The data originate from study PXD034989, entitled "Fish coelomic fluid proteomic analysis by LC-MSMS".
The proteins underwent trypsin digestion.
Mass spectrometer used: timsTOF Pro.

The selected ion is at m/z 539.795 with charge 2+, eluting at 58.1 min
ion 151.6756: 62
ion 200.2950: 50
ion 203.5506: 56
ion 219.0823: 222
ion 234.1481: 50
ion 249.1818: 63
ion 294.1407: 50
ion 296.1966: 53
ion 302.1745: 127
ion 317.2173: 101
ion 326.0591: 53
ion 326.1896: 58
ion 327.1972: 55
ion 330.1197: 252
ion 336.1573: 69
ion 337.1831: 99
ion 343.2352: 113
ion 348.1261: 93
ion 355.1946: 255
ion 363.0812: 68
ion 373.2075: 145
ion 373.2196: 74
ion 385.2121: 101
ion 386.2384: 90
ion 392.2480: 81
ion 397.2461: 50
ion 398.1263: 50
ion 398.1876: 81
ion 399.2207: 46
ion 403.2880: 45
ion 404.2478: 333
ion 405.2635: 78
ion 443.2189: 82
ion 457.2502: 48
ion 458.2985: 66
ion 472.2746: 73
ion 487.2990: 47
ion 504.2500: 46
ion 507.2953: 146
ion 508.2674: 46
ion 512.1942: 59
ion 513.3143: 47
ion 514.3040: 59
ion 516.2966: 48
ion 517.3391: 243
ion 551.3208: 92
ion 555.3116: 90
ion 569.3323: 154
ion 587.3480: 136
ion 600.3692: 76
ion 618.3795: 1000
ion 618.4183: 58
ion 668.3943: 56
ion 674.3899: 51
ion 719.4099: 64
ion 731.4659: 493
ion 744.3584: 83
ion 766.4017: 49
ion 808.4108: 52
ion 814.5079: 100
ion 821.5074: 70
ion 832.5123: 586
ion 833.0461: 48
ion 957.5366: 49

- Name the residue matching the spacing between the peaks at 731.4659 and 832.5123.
  Subtraction gives 101.0464, which matches the residue mass of threonine (T) (101.0477).

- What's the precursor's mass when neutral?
  1077.575 Da; that is (m/z − 1.00728) times 2.

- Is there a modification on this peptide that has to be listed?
  No, none.

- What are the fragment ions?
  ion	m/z
y3+ +AVK	317.2173
y4+ +S	404.2478
y5+ +L	517.3391
y6+ +T	618.3795
y7+ +I	731.4659
y8+ +T	832.5123
b3+ +DMT	348.1261
y4-H2O+	386.2384
y6-H2O+	600.3692
y8-H2O+	814.5079
b7-H2O+	744.3584
a2+	219.0823
internal TLSA	373.2075

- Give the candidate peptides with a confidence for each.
  DMTITLSAVK
Certainty: 0.99

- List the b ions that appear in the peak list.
  b3.